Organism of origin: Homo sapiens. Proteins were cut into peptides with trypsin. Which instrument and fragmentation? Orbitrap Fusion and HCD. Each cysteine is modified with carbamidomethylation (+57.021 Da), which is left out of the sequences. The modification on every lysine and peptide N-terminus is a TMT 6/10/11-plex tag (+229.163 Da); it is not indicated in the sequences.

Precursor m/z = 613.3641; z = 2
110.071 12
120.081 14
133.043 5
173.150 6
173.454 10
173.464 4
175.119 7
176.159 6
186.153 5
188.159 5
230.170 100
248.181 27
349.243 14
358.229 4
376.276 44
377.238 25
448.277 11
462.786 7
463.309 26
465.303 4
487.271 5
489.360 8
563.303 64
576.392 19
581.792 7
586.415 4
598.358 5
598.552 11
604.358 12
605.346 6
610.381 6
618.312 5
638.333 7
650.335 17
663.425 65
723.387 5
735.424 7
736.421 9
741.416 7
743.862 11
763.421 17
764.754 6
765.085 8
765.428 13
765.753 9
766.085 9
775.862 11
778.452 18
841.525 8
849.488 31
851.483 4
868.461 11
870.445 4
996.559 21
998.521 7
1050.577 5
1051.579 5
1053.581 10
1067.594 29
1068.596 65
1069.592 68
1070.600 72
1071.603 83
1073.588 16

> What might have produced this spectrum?
FADSISK
Confidence: 0.99

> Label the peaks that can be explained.
y_1	376.276
y_2	463.309
y_3	576.392
y_4	663.425
y_5	778.452
y_6	849.488
b_1	377.238
b_2	448.277
b_3	563.303
b_4	650.335
b_5	763.421
a_1	349.243
a_5	735.424
precursor-H2O²⁺	604.358
F immonium	120.081
cleaved tag	230.170